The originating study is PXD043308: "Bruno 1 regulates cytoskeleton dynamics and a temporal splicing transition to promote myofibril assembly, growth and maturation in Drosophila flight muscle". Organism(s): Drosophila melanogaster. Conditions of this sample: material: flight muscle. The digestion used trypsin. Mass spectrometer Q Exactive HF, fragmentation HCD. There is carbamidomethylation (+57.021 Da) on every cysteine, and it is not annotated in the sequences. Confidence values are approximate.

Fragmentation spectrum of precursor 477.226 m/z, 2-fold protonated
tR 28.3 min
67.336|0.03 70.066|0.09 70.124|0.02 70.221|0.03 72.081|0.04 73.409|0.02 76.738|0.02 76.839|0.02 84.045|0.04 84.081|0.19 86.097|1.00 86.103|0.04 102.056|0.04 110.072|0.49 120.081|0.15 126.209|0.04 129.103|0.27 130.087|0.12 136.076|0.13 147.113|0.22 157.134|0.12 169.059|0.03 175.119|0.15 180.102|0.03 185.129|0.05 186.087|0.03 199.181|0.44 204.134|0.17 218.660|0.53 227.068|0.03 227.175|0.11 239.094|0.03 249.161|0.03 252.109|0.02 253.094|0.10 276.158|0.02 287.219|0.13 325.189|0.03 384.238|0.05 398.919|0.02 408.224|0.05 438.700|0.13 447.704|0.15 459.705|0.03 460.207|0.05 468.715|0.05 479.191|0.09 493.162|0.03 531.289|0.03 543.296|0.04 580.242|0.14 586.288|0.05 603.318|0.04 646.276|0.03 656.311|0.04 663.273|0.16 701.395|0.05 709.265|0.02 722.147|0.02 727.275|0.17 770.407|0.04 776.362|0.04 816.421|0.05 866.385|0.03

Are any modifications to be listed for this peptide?
Yes, it has oxidation on M3.

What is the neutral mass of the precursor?
952.437 Da, i.e. (m/z − 1.00728) × 2.

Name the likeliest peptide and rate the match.
LLM[Oxidation]TCDGK [high, 99%]

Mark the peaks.
mz,ion
86.097,immonium L/I
199.181,a(2)
129.103,y(1)-H2O
147.113,y(1)
84.081,immonium K-NH3
727.275,y(6)
204.134,y(2)
663.273,y(6)-CH4SO
580.242,y(5)
130.087,y(1)-NH3
227.175,b(2)
479.191,y(4)
468.715,prec-NH3 2+
776.362,y(7)-CH4SO
709.265,y(6)-H2O

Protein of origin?
Protein Obscurin (Obsc, A8DYP0), residues 2565 to 2572.

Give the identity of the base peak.
m/z 86.097 is labelled immonium L/I, which refers to the immonium ion of leucine or isoleucine.